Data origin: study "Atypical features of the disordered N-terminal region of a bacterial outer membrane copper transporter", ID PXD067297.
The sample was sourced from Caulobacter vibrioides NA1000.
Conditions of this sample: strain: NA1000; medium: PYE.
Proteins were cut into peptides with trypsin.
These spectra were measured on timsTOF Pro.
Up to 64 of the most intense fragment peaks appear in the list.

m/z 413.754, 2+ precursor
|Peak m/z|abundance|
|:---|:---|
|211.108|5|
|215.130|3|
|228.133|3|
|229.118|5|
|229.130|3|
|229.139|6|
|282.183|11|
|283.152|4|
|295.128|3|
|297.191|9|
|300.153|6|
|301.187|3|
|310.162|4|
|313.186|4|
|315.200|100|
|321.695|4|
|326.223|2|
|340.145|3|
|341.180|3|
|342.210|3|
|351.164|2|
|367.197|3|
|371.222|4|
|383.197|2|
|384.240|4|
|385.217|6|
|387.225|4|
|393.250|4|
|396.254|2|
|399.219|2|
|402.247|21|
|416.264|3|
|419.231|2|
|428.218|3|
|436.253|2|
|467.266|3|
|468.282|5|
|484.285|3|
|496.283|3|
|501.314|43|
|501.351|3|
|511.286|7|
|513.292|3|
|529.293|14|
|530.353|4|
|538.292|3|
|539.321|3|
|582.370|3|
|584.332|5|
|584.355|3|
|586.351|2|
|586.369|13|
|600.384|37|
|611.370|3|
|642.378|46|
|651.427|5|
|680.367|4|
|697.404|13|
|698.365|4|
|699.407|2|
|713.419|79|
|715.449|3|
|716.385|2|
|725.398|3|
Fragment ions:
229.118 → internal LD
297.191 → y3-H2O
300.153 → internal ALD
313.186 → y6-NH3^2
315.200 → y3
321.695 → y6^2
399.219 → internal ALDV
511.286 → y5-H2O
529.293 → y5
642.378 → y6
713.419 → y7
Suggested sequence: LALDVPAK
Reliability: 0.98
Formula: C38H67N9O11 | Calculated monoisotopic mass: 825.4960 Da | Explained intensity: 48% | Bonds covered: 4 of 7 | Taxon: Caulobacter vibrioides | Neutral mass: 825.493 Da | Stretches of unproven order: D4-V5, P6-K8